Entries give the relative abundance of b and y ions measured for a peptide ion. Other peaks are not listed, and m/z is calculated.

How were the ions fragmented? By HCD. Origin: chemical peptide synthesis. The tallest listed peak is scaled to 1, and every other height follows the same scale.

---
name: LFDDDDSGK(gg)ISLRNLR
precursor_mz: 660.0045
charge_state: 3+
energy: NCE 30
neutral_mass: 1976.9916
mz: [859.427, 932.961, 801.913, 629.373, 744.400, 686.886, 261.160, 585.857, 175.119, 376.187]
intensity: [1.00, 0.33, 0.29, 0.17, 0.16, 0.14, 0.06, 0.03, 0.02, 0.02]
label: ["y14 2+", "y15 2+", "y13 2+", "y10 2+", "y12 2+", "y11 2+", "b2", "y9 2+", "y1", "b3"]

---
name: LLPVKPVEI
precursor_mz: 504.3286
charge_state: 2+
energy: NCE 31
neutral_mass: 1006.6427
mz: [391.245, 781.482, 457.266, 585.361, 227.175, 132.102, 684.429, 261.145]
intensity: [1.00, 0.47, 0.37, 0.25, 0.17, 0.13, 0.10, 0.05]
label: ["y7 2+", "y7", "y4", "y5", "b2", "y1", "y6", "y2"]

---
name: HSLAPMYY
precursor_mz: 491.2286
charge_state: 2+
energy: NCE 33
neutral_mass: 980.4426
mz: [409.219, 182.081, 637.313, 225.098, 345.145, 338.182, 506.272, 800.376, 253.640, 573.238]
intensity: [1.00, 0.71, 0.62, 0.26, 0.26, 0.20, 0.12, 0.10, 0.04, 0.01]
label: ["b4", "y1", "b6", "b2", "y2", "b3", "b5", "b7", "b5 2+", "y4"]

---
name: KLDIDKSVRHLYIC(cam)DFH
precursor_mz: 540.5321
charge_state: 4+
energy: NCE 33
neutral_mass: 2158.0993
mz: [156.077, 303.145, 578.203, 691.287, 653.385, 418.172, 677.675, 723.851, 734.917, 596.844, 357.213, 490.281, 639.981, 585.324, 242.186, 346.147, 435.926, 525.601, 601.638, 845.412, 854.350, 289.605, 528.314, 619.661, 680.335, 713.419, 787.898, 791.459, 928.988, 563.944]
intensity: [1.00, 0.40, 0.18, 0.10, 0.08, 0.07, 0.07, 0.07, 0.07, 0.06, 0.05, 0.05, 0.05, 0.04, 0.03, 0.03, 0.03, 0.03, 0.03, 0.03, 0.03, 0.02, 0.02, 0.02, 0.02, 0.02, 0.02, 0.02, 0.02, 0.01]
label: ["y1", "y2", "y4", "y5", "b11 2+", "y3", "y16 3+", "y11 2+", "b12 2+", "b10 2+", "b3", "b12 3+", "y15 3+", "b5", "b2", "y5 2+", "b11 3+", "y12 3+", "y14 3+", "y13 2+", "y6", "y4 2+", "b9 2+", "b15 3+", "y10 2+", "b6", "y12 2+", "b13 2+", "b15 2+", "y13 3+"]